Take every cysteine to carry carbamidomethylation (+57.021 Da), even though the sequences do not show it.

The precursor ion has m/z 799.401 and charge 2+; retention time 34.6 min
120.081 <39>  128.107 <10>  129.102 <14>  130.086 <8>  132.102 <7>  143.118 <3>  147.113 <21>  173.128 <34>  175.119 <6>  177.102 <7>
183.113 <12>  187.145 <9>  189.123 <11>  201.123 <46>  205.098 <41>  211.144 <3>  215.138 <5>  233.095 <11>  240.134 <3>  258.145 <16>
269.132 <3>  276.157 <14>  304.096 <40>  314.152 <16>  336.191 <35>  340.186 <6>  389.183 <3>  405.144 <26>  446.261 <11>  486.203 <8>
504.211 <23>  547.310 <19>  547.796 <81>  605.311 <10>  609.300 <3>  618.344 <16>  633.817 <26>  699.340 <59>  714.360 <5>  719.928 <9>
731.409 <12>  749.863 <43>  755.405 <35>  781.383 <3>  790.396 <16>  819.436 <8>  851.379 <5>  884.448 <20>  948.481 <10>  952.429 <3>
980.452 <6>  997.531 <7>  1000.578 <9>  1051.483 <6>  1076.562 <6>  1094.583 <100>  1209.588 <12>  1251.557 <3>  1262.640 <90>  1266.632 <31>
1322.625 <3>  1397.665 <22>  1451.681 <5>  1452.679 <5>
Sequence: VTMGDPLEHATGLEK (99%)
Monoisotopic mass: 1596.7818 Da
Intensity explained: 70%
Cleavages seen: 13 of 14
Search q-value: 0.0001
Protein: Uncharacterized protein (PSYICH_LOCUS10974, A0A9P0CYT5)
Position in protein: 28-42
Species: Psylliodes chrysocephalus
Ion assignments:
m/z 129.102: y1-H2O
m/z 130.086: y1-NH3
m/z 147.113: y1
m/z 173.128: a2
m/z 183.113: b2-H2O
m/z 201.123: b2
m/z 211.144: int PL
m/z 233.095: int TM
m/z 258.145: y2-H2O
m/z 276.157: y2
m/z 304.096: int MGD
m/z 314.152: b3-H2O
m/z 340.186: int PLE
m/z 389.183: b4
m/z 405.144: int TMGD
m/z 446.261: y4
m/z 486.203: b5-H2O
m/z 504.211: b5
m/z 547.310: y5
m/z 547.796: y10²⁺
m/z 605.311: y11²⁺
m/z 618.344: y6
m/z 633.817: y12²⁺
m/z 699.340: y13²⁺
m/z 749.863: y14²⁺
m/z 755.405: y7
m/z 790.396: parent-H2O²⁺
m/z 884.448: y8
m/z 980.452: b9
m/z 997.531: y9
m/z 1051.483: b10
m/z 1076.562: y10-H2O
m/z 1094.583: y10
m/z 1266.632: y12
m/z 1397.665: y13
m/z 1451.681: b14
m/z 1452.679: b14 13C

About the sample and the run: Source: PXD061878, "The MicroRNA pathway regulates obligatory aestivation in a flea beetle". The sample under study is from Psylliodes chrysocephalus. Recorded for this sample: material: whole body, adult females (pool of 4). Protease for the digest: trypsin. Acquisition: HCD on Q Exactive.